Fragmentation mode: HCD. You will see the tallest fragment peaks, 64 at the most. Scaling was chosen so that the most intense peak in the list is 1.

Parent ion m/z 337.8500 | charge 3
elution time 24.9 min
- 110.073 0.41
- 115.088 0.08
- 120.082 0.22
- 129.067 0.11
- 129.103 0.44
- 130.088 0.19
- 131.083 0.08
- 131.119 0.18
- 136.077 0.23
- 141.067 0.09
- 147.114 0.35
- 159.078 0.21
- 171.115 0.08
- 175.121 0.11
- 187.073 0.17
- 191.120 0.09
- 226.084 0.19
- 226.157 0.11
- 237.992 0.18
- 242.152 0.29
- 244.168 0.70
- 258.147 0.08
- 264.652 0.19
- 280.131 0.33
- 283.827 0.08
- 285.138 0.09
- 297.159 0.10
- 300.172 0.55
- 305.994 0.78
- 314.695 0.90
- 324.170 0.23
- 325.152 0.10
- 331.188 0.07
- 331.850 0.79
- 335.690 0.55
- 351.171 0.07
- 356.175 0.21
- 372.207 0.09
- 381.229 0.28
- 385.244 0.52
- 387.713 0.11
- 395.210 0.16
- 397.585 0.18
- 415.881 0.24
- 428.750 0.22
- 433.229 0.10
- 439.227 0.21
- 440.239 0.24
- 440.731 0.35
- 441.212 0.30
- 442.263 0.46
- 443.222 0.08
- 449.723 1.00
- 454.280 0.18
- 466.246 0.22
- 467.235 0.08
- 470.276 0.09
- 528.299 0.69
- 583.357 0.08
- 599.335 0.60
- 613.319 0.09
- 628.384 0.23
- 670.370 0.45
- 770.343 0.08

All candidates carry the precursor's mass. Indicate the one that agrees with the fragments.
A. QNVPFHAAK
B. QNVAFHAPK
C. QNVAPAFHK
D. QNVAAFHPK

QNVAAFHPK, labeled D. Per candidate, the matched b and y ions number 4 for A, 6 for B, 5 for C and 10 for D.

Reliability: 90%
Fragment assignments: 331.85 [prec-H2O+++], 244.17 [y2+], 528.30 [y4+], 599.34 [y5+], 300.17 [y5++], 335.69 [y6++], 670.37 [y6+], 129.10 [y1-H2O+], 110.07 [immonium H], 147.11 [y1+], 242.15 [VAA internal], 381.23 [y3+], 324.17 [b3-H2O+], 120.08 [immonium F], 466.25 [b5-H2O+], 356.18 [AFH internal], 264.65 [y4++], 130.09 [y1-NH3+], 226.08 [b2-NH3+], 395.21 [b4-H2O+], 226.16 [y2-H2O+], 433.23 [b8++], 325.15 [b3-NH3+], 613.32 [b6-H2O+], 191.12 [y3++], 285.14 [FH internal], 171.12 [VA internal], 467.24 [b5-NH3+]